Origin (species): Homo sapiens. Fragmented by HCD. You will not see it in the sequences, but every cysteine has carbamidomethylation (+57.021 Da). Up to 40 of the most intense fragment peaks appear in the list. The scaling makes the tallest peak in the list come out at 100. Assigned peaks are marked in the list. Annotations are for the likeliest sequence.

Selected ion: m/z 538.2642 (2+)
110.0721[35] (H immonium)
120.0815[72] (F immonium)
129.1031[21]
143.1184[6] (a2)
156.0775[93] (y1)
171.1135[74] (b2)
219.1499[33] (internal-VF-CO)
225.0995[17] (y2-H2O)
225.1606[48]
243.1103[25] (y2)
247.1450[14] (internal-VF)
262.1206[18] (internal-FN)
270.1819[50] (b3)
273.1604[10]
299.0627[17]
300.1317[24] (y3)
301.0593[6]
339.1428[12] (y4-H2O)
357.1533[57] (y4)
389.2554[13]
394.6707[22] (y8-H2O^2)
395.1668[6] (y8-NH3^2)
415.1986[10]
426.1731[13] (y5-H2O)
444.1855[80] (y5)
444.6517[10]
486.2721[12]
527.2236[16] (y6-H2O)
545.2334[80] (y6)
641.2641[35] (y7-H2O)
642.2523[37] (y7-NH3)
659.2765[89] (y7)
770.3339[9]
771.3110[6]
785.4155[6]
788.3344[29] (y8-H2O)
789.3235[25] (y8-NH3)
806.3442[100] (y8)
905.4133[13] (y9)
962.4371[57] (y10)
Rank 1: IGVFNTSGGSH [99%]
Elemental formula: C46H70N14O16
Precursor mass error: +4.1 ppm
Cleavages seen: 10 of 10
Observed mass: 1074.514 Da
Order taken from the database: none